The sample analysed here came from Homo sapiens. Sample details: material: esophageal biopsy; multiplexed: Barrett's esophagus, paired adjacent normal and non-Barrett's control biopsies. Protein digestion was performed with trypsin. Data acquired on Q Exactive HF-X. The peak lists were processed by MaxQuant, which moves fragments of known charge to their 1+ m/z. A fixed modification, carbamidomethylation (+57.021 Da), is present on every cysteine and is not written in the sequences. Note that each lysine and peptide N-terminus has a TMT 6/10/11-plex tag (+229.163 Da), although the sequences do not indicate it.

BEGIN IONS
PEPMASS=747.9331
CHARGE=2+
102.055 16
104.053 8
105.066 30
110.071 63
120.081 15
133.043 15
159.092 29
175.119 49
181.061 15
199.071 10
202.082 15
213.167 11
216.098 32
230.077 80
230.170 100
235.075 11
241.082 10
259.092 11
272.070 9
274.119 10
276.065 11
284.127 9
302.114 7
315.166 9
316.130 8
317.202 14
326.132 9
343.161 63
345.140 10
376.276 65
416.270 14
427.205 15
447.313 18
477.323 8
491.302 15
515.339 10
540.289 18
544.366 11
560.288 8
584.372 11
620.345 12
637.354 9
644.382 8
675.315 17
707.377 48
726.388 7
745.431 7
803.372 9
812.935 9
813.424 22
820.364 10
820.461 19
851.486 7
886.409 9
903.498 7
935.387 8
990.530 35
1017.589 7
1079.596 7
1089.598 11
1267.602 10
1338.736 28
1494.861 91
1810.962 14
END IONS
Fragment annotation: [(376.276, "y1"), (477.323, "y2"), (637.354, "y3"), (851.486, "y5"), (1079.596, "y7"), (317.202, "b1"), (416.270, "b2"), (515.339, "b3"), (644.382, "b4"), (745.431, "b5"), (1494.861, "precursor"), (102.055, "imm E"), (133.043, "imm C(cam)"), (230.170, "cleaved tag")]
Matches:
1. SVVETLCTK 90%
Elemental formula: C59[13C]8H117N13[15N]2O20S
Theoretical neutral mass: 1493.8529 Da
Mass error: -0.8 ppm
Bonds covered: 8 of 8
Precursor neutral mass: 1493.852 Da